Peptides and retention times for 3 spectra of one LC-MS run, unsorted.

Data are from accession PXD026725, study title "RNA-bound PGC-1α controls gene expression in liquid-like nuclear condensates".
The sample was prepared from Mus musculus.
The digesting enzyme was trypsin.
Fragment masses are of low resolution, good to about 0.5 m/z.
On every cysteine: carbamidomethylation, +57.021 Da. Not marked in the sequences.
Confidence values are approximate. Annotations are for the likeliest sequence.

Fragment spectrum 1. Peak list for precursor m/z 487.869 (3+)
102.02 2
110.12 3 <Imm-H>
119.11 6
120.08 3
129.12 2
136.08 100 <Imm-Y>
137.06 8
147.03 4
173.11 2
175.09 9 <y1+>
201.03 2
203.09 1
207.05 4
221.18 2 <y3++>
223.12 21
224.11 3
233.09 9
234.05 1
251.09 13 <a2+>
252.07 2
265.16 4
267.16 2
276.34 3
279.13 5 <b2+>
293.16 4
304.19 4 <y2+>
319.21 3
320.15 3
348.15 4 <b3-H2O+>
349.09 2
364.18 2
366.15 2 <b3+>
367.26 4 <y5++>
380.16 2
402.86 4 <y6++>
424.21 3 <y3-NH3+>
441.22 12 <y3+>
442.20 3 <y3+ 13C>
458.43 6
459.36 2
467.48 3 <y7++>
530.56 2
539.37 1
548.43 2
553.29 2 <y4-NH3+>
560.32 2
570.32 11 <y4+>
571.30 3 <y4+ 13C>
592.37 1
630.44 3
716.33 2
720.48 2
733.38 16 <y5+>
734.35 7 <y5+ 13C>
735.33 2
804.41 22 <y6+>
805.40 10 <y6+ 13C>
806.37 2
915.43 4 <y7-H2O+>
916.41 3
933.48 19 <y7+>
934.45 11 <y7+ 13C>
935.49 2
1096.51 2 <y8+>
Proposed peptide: YDSYEAYEHER, probability 99%
RT: 30.0 min

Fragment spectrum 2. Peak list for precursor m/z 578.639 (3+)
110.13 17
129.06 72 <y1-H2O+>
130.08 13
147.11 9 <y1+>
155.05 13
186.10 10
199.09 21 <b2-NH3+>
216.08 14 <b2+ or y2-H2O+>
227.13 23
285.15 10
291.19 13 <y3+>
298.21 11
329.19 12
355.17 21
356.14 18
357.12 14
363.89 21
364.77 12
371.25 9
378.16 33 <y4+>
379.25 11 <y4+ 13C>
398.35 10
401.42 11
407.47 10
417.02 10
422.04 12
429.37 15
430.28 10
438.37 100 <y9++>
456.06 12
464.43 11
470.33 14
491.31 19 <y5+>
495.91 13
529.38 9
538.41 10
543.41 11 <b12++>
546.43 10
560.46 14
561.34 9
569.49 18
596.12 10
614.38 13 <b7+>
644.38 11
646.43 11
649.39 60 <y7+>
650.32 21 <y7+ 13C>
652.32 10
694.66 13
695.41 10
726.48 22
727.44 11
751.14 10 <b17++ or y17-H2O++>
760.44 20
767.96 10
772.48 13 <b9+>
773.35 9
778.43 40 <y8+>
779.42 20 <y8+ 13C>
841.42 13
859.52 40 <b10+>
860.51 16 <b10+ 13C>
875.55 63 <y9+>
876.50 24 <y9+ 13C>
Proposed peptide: SKGKGGVTGSPEASISGSK, probability 99%
RT: 21.9 min

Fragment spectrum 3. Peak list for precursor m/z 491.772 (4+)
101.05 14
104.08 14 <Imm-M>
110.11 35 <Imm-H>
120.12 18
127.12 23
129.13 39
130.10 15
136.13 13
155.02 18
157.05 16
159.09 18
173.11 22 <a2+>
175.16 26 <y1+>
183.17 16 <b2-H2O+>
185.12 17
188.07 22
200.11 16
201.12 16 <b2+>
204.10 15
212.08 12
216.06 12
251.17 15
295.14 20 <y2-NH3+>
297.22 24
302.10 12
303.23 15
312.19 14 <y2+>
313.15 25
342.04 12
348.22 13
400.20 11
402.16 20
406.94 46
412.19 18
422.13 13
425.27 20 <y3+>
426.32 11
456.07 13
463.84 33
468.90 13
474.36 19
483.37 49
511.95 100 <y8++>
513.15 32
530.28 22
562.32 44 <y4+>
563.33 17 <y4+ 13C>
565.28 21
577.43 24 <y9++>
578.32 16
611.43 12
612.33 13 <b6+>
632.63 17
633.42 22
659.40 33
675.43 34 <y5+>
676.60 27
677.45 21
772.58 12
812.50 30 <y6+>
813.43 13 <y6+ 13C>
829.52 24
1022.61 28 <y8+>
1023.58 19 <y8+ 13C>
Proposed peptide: LSPSQVAQMPLHLHLHR, probability 99%
RT: 57.2 min